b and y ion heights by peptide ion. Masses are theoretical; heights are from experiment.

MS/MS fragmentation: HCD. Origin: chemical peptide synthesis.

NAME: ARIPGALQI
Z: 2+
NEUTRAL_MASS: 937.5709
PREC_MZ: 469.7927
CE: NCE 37
m/z (Th),Rel. Int.,label
132.10,0.14,y1
228.15,0.12,b2
260.16,0.03,y2
283.67,0.07,b6^2
340.22,0.02,b7^2
341.23,0.09,b3
438.28,0.02,b4
495.30,0.16,b5
566.34,1.00,b6
679.42,0.29,b7
807.48,0.09,b8

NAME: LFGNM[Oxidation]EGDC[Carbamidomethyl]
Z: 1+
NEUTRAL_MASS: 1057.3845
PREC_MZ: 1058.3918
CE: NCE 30
m/z (Th),Rel. Int.,label
179.05,0.83,y1
261.16,0.65,b2
294.08,0.70,y2
351.10,0.54,y3
432.22,0.48,b4
480.14,0.69,y4
579.26,0.79,b5
627.17,1.00,y5
798.24,0.44,y7
880.35,0.50,b8

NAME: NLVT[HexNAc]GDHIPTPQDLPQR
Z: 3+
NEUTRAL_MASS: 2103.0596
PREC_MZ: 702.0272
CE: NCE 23
m/z (Th),Rel. Int.,label
228.13,0.48,b2
327.20,0.42,b3
400.23,0.16,y3
427.23,0.37,y7^2
513.31,0.38,y4
526.28,0.06,y9^2
628.34,0.23,y5
651.35,0.05,y11^2
737.38,0.39,y13^2
853.45,0.19,y7
889.44,0.34,y14^2
938.97,0.34,y15^2
1051.55,1.00,y9
1164.64,0.06,y10
1301.70,0.06,y11

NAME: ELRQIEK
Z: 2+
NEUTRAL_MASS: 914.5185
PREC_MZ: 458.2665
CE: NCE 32
m/z (Th),Rel. Int.,label
147.11,1.00,y1
276.16,0.27,y2
389.24,0.07,y3
393.75,0.23,y6^2
399.24,0.08,b3
527.29,0.19,b4
640.38,0.36,b5
769.42,0.75,b6

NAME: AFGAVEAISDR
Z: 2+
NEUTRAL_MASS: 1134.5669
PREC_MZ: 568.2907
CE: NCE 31
m/z (Th),Rel. Int.,label
175.12,0.15,y1
219.11,0.29,b2
276.13,0.61,b3
290.15,0.03,y2
347.17,0.29,b4
377.18,0.19,y3
395.21,0.03,y7^2
446.24,0.06,b5
490.26,0.19,y4
532.77,0.03,y10^2
561.30,0.41,y5
575.28,0.02,b6
646.32,0.01,b7
690.34,0.90,y6
789.41,0.65,y7
860.45,0.15,y8
917.47,1.00,y9
1064.54,0.01,y10

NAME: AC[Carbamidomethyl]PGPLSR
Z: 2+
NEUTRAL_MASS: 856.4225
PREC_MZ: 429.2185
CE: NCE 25
m/z (Th),Rel. Int.,label
232.08,0.25,b2
236.65,0.01,y4^2
313.68,0.37,y6^2
393.70,0.03,y7^2
472.29,0.03,y4
529.31,0.04,y5
626.36,1.00,y6

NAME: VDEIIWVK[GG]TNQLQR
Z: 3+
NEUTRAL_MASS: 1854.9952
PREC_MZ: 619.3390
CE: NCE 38
m/z (Th),Rel. Int.,label
175.12,0.33,y1
215.10,0.68,b2
303.18,0.18,y2
344.15,0.60,b3
416.26,0.15,y3
457.23,0.13,b4
501.28,0.06,y7^2
544.32,0.15,y4
643.85,0.05,y9^2
658.36,0.38,y5
756.39,0.06,b6
759.41,1.00,y6
1001.55,0.85,y7
1100.62,0.63,y8
1286.70,0.36,y9
1399.78,0.09,y10